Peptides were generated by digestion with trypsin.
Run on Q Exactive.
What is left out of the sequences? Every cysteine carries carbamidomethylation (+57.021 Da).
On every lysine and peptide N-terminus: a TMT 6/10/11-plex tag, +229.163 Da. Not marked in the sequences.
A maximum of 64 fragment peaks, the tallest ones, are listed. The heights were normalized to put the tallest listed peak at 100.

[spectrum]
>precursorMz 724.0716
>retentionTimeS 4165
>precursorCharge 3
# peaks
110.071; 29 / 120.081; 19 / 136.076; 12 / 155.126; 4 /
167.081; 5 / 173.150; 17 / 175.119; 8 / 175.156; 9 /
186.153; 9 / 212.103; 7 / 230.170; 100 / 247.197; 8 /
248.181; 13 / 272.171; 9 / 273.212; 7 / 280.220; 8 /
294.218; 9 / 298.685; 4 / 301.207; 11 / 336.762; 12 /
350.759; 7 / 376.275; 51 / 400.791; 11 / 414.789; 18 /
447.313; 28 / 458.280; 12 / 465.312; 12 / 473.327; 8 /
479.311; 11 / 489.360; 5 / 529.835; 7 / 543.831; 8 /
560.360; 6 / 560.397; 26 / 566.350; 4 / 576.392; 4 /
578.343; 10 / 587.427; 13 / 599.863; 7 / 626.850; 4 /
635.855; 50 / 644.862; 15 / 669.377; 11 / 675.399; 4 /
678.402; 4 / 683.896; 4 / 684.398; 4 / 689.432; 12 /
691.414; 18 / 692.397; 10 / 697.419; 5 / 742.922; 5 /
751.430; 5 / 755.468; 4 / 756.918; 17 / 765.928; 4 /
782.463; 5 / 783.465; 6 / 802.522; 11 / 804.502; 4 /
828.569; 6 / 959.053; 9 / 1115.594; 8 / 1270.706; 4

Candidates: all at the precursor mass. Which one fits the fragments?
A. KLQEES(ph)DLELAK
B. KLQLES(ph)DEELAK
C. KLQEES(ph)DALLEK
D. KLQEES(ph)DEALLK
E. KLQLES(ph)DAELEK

It's A: KLQEES(ph)DLELAK. Matched fragment ions of the b and y series: 12 for A, 9 for B, 9 for C, 10 for D and 6 for E.

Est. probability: 99%
Fragment annotation: 230.170 tag ion, 294.218 b1++, 350.759 b2++, 376.275 y1, 414.789 b3++, 447.313 y2, 479.311 b4++, 543.831 b5++, 560.397 y3, 578.343 b6-H3PO4++, 587.427 b1, 635.855 b7-H3PO4++, 689.432 y4, 691.414 prec-H3PO4+++, 692.397 b8-H3PO4++, 756.918 b9-H3PO4++, 802.522 y5, 828.569 b3, 1270.706 b7-H3PO4